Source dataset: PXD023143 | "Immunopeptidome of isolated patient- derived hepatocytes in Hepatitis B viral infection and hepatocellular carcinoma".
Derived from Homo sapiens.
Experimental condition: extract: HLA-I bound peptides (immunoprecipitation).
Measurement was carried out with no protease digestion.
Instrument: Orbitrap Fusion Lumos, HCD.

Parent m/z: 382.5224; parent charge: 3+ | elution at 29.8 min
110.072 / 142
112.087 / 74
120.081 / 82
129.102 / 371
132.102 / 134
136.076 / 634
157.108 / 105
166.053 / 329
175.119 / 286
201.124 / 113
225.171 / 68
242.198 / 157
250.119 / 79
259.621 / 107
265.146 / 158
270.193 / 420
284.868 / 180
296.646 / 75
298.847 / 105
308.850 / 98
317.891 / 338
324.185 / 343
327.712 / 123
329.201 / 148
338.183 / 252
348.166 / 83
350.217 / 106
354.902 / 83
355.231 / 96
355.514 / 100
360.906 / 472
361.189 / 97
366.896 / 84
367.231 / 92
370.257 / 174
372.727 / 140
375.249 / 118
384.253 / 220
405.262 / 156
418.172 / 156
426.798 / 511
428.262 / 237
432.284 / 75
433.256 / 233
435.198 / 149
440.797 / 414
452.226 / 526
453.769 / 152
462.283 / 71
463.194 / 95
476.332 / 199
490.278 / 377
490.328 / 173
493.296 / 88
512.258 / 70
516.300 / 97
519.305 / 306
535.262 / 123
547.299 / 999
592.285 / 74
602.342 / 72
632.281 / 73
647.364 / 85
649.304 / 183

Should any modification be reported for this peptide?
Yes - oxidation on M6.

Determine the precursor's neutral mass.
Multiplying (m/z − 1.00728) by 3 gives a neutral mass of 1144.545 Da.

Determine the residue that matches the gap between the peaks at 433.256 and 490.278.
Difference 57.022, in line with glycine (G) (residue mass 57.021).

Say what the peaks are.
547.299 -> b5+ | 136.076 -> Y immonium | 452.226 -> y3+ | 270.193 -> b2+ | 490.278 -> b4+ | 519.305 -> a5+ | 175.119 -> y1+ | 338.183 -> y2+ | 433.256 -> b3+ | 649.304 -> y6-CH4SO+ | 265.146 -> b5-H2O++ | 242.198 -> a2+ | 405.262 -> a3+ | 435.198 -> y3-NH3+ | 535.262 -> y4-CH4SO+ | 157.108 -> y1-H2O+ | 361.189 -> prec-CH4SO+++ | 592.285 -> y5-CH4SO+ | 112.087 -> R-NH3 immonium | 462.283 -> a4+

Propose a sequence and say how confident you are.
#1 RLYGGM(+15.99)NYR [0.99]

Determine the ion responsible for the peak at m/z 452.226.
mz=452.226; ion=y3+; description=the last 3 residues (NYR), charge 1+

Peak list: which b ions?
b2, b3, b4 and b5.

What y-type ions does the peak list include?
y1, y2 and y3.

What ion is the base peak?
The peak at m/z 547.299 comes from b5+, that is, the first 5 residues (RLYGG), charge 1+.